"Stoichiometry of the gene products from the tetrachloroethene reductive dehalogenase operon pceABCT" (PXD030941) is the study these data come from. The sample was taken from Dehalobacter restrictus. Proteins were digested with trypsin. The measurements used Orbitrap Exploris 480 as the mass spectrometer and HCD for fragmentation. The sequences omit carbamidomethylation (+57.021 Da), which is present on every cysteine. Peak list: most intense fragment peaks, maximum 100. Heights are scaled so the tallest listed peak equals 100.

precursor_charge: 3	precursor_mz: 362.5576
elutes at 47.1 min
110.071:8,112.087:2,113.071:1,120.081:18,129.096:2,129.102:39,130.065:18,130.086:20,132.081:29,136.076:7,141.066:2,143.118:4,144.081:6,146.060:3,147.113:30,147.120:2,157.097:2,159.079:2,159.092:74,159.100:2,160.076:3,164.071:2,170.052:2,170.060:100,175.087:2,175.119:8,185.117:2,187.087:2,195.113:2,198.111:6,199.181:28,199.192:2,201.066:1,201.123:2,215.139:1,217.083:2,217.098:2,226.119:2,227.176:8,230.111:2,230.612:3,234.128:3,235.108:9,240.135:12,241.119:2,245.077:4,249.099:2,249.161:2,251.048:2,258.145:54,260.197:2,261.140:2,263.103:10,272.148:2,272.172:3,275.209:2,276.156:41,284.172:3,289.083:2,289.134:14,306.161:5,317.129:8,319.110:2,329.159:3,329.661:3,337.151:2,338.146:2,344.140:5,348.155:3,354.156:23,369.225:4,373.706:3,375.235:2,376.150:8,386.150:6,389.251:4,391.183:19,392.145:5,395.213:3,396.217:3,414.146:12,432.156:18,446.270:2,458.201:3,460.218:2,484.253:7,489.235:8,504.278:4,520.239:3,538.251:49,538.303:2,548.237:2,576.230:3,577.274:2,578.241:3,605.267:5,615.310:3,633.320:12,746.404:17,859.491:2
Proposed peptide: ILIIEDNKK
Match confidence: 90%
Could also be: none found
Monoisotopic mass: 1084.6492 Da | Bond coverage: 7 of 8 | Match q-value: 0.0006 | Source protein: Stage 0 sporulation protein A homolog (GQ588_03750, A0A857DH54) | Residues: 4-12 | Stretches of unproven order: none
Peak labels:
  147.11 y1
  275.21 y2
  389.25 y3
  504.28 y4
  633.32 y5
  746.40 y6
  373.71 y6^2
  859.49 y7
  227.18 b2
  129.10 y1-18
  130.09 y1-17
  615.31 y5-18
  199.18 a2